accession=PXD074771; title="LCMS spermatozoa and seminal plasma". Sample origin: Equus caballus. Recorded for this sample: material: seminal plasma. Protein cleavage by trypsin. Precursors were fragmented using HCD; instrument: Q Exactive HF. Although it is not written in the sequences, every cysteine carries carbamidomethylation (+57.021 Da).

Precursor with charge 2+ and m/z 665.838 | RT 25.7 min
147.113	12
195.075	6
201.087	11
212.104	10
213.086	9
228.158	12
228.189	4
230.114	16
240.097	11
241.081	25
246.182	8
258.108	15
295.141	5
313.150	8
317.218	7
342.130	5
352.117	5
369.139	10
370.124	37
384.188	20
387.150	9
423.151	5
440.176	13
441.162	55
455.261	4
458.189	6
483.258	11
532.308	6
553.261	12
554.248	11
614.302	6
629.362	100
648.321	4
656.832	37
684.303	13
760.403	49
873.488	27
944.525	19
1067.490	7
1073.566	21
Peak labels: 147.11: y1, 201.09: internal-EA, 230.11: a2, 240.10: b2-H2O, 241.08: b2-NH3, 246.18: y2, 258.11: b2, 295.14: internal-PSQ-H2O, 313.15: internal-PSQ, 317.22: y3, 369.14: b3-H2O, 370.12: b3-NH3, 384.19: internal-PSQA, 387.15: b3, 440.18: b4-H2O, 441.16: b4-NH3, 458.19: b4, 483.26: internal-PSQAV, 532.31: y5, 553.26: b5-H2O, 554.25: b5-NH3, 629.36: y6, 656.83: parent-H2O++, 684.30: b6-H2O, 760.40: y7, 873.49: y8, 944.53: y9, 1067.49: b10-H2O, 1073.57: y10
Assignment: QEEALMPSQAVK, near certain
Matched intensity: 89%
Backbone bonds with an ion: 9 of 11
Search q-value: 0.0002
Source protein: EH domain-containing protein 1 (EHD1, F6U2W9)
Species: Equus caballus